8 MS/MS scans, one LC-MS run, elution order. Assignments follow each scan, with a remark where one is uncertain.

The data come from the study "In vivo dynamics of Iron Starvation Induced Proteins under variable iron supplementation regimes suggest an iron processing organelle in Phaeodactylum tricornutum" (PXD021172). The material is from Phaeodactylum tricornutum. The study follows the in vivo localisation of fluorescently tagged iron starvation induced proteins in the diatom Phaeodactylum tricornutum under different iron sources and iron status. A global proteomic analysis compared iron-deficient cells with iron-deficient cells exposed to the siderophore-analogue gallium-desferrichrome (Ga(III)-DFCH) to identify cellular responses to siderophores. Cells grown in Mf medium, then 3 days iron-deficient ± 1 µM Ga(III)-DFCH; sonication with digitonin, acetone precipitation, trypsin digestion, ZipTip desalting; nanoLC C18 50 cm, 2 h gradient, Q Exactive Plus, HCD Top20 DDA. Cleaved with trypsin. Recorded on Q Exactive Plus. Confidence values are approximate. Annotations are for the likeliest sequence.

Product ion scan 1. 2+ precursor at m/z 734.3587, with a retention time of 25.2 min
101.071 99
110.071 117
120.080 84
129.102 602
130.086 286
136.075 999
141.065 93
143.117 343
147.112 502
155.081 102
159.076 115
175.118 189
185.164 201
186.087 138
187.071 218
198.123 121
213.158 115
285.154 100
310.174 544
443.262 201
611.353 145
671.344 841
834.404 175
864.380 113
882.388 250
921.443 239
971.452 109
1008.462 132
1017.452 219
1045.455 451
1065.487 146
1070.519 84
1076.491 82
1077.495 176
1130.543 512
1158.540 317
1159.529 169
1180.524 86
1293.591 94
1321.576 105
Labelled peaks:
147.112  y1
310.174  y2
882.388  b7
1045.455  b8
1158.540  b9
129.102  y1-H2O
130.086  y1-NH3
1293.591  y10-H2O
864.380  b7-H2O
1130.543  a9
136.075  imm(Y)
Putative peptide: RTE[Carbamidomethyl]TYSSYIYK, probability 30%; else [Carbamidomethyl]-RTETYSSYIYK, probability 5%
Too few site-determining ions to place the modification firmly.

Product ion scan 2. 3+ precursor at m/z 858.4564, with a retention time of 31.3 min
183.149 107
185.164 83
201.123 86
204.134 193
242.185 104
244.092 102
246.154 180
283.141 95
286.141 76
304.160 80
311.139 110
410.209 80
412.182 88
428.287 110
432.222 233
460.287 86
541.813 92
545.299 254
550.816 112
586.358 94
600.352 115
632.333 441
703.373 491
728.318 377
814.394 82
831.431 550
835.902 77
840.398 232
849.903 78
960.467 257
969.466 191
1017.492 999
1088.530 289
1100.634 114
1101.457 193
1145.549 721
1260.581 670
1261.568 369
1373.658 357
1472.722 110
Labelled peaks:
304.160  y2
432.222  y3
545.299  y4
632.333  y5
703.373  y6
831.431  y7
960.467  y8
1017.492  y9
1088.530  y10
1145.549  y11
1260.581  y12
1373.658  y13
1472.722  y14
428.287  b4
1100.634  b10
550.816  b10^2
600.352  b11^2
814.394  y7-NH3
541.813  b10-H2O^2
201.123  VT internal
244.092  NE internal
286.141  LDG internal
Putative peptide: KVTVTKNETVVLDGAGEQASIQER with an M+1 precursor, probability 99%
Elemental formula: C108H186N32O40

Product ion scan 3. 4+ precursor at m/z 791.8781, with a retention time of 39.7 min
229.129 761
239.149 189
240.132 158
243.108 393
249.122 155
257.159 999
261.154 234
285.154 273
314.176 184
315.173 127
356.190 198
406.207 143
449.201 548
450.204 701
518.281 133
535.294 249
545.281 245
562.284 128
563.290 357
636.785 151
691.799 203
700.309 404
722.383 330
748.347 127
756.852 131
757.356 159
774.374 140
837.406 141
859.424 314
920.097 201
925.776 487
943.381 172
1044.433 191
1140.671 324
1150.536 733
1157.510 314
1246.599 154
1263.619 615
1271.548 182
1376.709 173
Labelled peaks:
261.154  y2
722.383  y6
837.406  y7
243.108  b3
925.776  b26^3
Putative peptide: [Carbamidomethyl]-GAGVGGGNDEREQTLNQLLTEMDGFKENK, probability 30%

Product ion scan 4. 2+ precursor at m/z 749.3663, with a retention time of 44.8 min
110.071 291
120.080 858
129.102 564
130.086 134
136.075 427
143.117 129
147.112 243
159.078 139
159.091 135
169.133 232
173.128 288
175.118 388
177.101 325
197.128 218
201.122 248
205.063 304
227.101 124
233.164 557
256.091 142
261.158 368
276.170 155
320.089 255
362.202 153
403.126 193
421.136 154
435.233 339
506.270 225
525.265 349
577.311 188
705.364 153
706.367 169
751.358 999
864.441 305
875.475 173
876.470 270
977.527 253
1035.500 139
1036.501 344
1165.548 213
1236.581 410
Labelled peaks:
147.112  y1
362.202  y4
525.265  y5
751.358  y7
864.441  y8
977.527  y9
205.063  b2
320.089  b3
421.136  b4
129.102  y1-H2O
130.086  y1-NH3
256.091  b3-CH4SO
403.126  b4-H2O
136.075  imm(Y)
Putative peptide: M[Oxidation]GDTVLLPEYGGTK with an M+1 precursor, probability 90%
Elemental formula: C65H105N15O23S

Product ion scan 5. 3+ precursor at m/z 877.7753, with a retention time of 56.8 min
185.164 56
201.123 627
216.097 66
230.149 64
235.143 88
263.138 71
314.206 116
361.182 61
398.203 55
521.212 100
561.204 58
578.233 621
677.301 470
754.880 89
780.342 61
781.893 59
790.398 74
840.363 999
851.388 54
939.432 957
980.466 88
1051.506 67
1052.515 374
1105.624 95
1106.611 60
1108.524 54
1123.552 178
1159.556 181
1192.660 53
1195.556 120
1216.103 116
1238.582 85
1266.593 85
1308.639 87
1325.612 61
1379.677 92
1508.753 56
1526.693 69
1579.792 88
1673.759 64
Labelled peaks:
361.182  y3
521.212  y4
578.233  y5
677.301  y6
840.363  y7
939.432  y8
1052.515  y9
1123.552  y10
1238.582  y11
1325.612  y12
1526.693  y14
1673.759  y15
1159.556  y21^2
1216.103  y22^2
201.123  b2
314.206  b3
1105.624  b10
1192.660  b11
1508.753  b14
754.880  b14^2
1579.792  b15
790.398  b15^2
561.204  y5-NH3
216.097  SQ internal
230.149  SK[Methyl] internal
235.143  VY-CO internal
263.138  VY internal
Putative peptide: TVISQSLSK[Methyl]FSNSDAIVYVGC[Carbamidomethyl]GER, probability 80%

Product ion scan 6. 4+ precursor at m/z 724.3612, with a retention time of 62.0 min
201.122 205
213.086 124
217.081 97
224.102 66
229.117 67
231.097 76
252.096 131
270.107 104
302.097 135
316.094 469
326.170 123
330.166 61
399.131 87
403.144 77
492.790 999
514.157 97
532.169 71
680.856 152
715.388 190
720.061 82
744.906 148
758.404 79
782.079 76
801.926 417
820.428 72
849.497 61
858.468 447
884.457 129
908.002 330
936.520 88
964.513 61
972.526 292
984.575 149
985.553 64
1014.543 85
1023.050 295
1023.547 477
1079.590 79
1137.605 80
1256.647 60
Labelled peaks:
715.388  y6
984.575  y8
492.790  y8^2
680.856  y11^2
744.906  y12^2
801.926  y13^2
858.468  y14^2
908.002  y15^2
972.526  y16^2
1023.050  y17^2
1079.590  y18^2
720.061  y18^3
758.404  y19^3
782.079  y20^3
820.428  y21^3
1014.543  y17-NH3^2
270.107  b3-CH4SO
316.094  b3-H2O
532.169  b5-H2O
201.122  DL-CO internal
213.086  TE-H2O internal
217.081  TD internal
229.117  DL internal
231.097  TE internal
302.097  DAD internal
330.166  DLT internal
403.144  TDAD internal
1023.547  y17^2 13C
Putative peptide: EGM[Oxidation]TDADLTEVINKNFDLRPGC[Carbamidomethyl]IIR with an M+1 precursor, probability 99%
Elemental formula: C122H201N35O42S2

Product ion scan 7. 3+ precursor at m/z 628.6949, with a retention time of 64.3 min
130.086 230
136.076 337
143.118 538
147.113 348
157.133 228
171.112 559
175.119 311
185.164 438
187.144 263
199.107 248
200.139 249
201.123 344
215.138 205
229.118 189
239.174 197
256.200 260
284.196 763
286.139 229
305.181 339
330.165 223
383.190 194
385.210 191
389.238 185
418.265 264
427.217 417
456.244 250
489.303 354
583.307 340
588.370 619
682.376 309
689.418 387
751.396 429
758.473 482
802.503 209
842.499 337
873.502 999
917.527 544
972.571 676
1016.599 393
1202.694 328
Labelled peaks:
147.113  y1
389.238  y3
588.370  y5
689.418  y6
802.503  y7
917.527  y8
1016.599  y9
1202.694  y11
583.307  b5
682.376  b6
130.086  y1-NH3
751.396  b7-H2O
330.165  TID internal
427.217  PTID internal
Putative peptide: [Carbamidomethyl]-VPTIDVSVVDLTAKLEK, probability 70%

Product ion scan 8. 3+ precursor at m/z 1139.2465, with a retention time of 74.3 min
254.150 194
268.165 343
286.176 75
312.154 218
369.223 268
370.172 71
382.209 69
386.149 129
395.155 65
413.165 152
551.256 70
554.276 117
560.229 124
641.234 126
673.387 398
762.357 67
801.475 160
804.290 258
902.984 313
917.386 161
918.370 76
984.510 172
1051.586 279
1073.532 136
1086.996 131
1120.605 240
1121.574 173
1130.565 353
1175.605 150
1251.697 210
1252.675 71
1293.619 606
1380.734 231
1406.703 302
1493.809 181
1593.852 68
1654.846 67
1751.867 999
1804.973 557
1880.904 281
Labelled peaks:
673.387  y7
801.475  y8
1051.586  y10
1251.697  y12
1380.734  y13
1493.809  y14
1804.973  y17
902.984  y17^2
984.510  y18^2
1175.605  y22-NH3^2
641.234  b6-H2O
804.290  b7-H2O
917.386  b8-H2O
918.370  b8-NH3
268.165  ATI-H2O internal
286.176  ATI internal
312.154  PDV internal
386.149  PC[Carbamidomethyl]Q internal
554.276  PDVIE internal
Putative peptide: ESGPC[Carbamidomethyl]QYLLQGTLYPDVIESISYKGPSATIK with an M+1 precursor, probability 90%
Elemental formula: C153H240N36O50S